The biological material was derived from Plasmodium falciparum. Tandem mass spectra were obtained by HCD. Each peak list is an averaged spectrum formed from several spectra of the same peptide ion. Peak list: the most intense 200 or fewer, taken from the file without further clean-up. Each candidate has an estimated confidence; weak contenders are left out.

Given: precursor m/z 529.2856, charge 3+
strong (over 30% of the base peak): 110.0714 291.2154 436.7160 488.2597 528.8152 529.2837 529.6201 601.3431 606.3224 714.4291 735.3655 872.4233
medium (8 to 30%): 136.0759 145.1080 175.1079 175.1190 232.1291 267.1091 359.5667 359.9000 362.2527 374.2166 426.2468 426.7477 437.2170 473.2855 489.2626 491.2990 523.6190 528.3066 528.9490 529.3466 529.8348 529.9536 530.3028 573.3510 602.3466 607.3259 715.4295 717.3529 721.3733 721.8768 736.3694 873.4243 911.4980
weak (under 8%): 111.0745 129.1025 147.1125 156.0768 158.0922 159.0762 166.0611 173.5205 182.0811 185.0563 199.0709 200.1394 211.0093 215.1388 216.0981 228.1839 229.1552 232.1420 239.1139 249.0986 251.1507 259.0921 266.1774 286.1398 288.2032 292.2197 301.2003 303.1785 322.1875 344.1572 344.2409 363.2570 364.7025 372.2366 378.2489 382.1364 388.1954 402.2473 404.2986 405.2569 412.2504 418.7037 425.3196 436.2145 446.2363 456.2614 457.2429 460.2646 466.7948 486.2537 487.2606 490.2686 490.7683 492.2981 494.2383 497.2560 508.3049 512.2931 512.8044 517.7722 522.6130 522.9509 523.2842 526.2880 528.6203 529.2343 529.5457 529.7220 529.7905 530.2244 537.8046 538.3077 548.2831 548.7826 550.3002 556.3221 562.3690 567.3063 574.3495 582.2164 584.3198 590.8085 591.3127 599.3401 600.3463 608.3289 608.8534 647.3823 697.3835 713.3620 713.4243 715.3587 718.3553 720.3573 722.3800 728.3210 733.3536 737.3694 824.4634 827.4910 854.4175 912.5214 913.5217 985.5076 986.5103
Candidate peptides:
1. [iTRAQ4plex]-SAANILHEDEAK[iTRAQ4plex]	near certain
Mods: an iTRAQ 4-plex tag on the N-terminus and an iTRAQ 4-plex tag on K12; Formula: C62[13C]6H112N18[15N]2O23; Calculated mass: 1584.8351 Da; Matched intensity: 67%; Backbone bonds with an ion: 11 of 11
Annotated peaks: 291.2154 = y1, 362.2527 = y2, 491.2990 = y3, 606.3224 = y4, 735.3655 = y5, 872.4233 = y6, 436.7160 = y6++, 985.5076 = y7, 232.1420 = b1, 303.1785 = b2, 374.2166 = b3, 488.2597 = b4, 601.3431 = b5, 714.4291 = b6, 426.2468 = b7++, 490.7683 = b8++, 548.2831 = b9++, 344.2409 = y2-H2O, 473.2855 = y3-H2O, 717.3529 = y5-H2O, 854.4175 = y6-H2O, 584.3198 = b5-NH3, 460.2646 = a4, 573.3510 = a5, 523.2842 = prec-H2O+++, 529.2837 = prec+++, 239.1139 = int HE-CO, 249.0986 = int HE-H2O, 251.1507 = int LH, 267.1091 = int HE, 382.1364 = int HED, 412.2504 = int ANIL, 110.0714 = Imm-H, 145.1080 = tag ion, 111.0745 = Imm-H iso1, 292.2197 = y1 iso1, 363.2570 = y2 iso1, 426.7477 = b7++ iso1, 437.2170 = y6++ iso1, 489.2626 = b4 iso1, 490.2686 = b4 iso2, 492.2981 = y3 iso1, 529.6201 = prec+++ iso1, 548.7826 = b9++ iso1, 574.3495 = a5 iso1, 602.3466 = b5 iso1, 607.3259 = y4 iso1, 608.3289 = y4 iso2, 715.4295 = b6 iso1, 718.3553 = y5-H2O iso1, 736.3694 = y5 iso1, 737.3694 = y5 iso2, 873.4243 = y6 iso1, 986.5103 = y7 iso1